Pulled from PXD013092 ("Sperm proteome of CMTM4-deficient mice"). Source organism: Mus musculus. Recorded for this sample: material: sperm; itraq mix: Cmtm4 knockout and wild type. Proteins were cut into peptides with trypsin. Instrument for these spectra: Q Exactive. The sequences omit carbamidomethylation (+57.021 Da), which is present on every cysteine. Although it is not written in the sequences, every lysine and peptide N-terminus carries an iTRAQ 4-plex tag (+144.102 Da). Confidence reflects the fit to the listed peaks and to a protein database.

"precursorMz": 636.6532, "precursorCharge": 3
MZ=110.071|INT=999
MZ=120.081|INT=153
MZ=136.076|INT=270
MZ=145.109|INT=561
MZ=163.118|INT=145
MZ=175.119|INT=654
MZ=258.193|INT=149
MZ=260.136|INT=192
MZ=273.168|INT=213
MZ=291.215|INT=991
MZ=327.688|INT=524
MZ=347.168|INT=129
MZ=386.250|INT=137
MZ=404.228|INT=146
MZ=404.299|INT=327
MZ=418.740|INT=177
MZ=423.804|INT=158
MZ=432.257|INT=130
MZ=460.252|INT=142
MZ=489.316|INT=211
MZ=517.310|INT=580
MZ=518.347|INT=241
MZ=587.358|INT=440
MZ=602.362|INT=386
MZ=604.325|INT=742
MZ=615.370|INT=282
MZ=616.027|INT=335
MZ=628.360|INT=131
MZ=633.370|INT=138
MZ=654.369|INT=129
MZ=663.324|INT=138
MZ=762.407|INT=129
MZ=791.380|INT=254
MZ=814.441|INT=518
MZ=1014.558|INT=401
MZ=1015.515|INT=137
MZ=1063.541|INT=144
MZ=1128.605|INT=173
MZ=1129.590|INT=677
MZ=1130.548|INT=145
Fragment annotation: 110.07 imm(H); 291.22 y1; 145.11 intact tag; 404.30 y2; 791.38 b6; 518.35 y3; 273.17 b1; 120.08 imm(F); 663.32 b4
Sequence: QFQDAGHFDAENIK (probable, 90%)
Calculated mass: 1906.9417 Da | Intensity explained: 31% | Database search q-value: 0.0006 | Protein: Spectrin alpha chain, non-erythrocytic 1 (Sptan1, P16546) | Location: 743-756 | Neutral mass: 1906.938 Da